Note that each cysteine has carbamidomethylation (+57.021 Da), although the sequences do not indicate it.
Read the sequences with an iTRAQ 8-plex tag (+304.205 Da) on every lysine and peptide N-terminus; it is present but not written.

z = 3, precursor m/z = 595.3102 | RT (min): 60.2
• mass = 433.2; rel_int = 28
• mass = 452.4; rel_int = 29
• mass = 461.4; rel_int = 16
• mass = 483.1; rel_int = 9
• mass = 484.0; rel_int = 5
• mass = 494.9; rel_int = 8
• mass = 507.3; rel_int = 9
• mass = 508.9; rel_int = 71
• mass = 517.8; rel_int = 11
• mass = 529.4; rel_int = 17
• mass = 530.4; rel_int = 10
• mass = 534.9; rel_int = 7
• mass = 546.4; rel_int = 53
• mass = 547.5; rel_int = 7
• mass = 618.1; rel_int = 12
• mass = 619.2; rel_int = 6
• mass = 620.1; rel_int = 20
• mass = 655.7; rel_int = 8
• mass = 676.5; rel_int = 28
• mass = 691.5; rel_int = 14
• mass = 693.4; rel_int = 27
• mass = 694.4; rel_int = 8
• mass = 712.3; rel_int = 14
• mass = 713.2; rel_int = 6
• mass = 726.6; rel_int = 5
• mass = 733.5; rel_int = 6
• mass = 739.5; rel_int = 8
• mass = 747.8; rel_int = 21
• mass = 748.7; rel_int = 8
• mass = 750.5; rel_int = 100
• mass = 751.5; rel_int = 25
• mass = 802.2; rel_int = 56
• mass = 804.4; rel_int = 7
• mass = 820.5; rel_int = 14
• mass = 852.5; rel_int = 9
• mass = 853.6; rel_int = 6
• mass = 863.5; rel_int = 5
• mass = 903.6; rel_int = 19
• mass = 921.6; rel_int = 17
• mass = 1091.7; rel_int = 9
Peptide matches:
1. SDALETLGFLNHY 99%
Modified residues: only the fixed ones
Monoisotopic mass: 1782.9095 Da
Mass error: -0.4 ppm
Intensity explained: 79%
Bond coverage: 9 of 12
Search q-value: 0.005
Precursor neutral mass: 1782.909 Da
Peak identities: 433.2 is y3; 546.4 is y4; 693.4 is y5; 750.5 is y6; 863.5 is y7; 483.1 is y8^2+; 507.3 is b2; 691.5 is b4; 820.5 is b5; 921.6 is b6; 461.4 is b6^2+; 517.8 is b7^2+; 1091.7 is b8; 620.1 is b9^2+; 676.5 is b10^2+; 802.2 is b12^2+; 529.4 is y4-NH3; 903.6 is b6-H2O; 452.4 is b6-H2O^2+; 508.9 is b7-H2O^2+; 694.4 is y5 isotope; 751.5 is y6 isotope

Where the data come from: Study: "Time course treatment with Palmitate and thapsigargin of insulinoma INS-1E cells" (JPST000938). The sample was taken from Rattus rattus. Proteins were proteolysed with trypsin. Tandem mass spectra were obtained on LTQ Orbitrap Velos by means of CID fragmentation. Fragment m/z values are accurate only to about 0.5.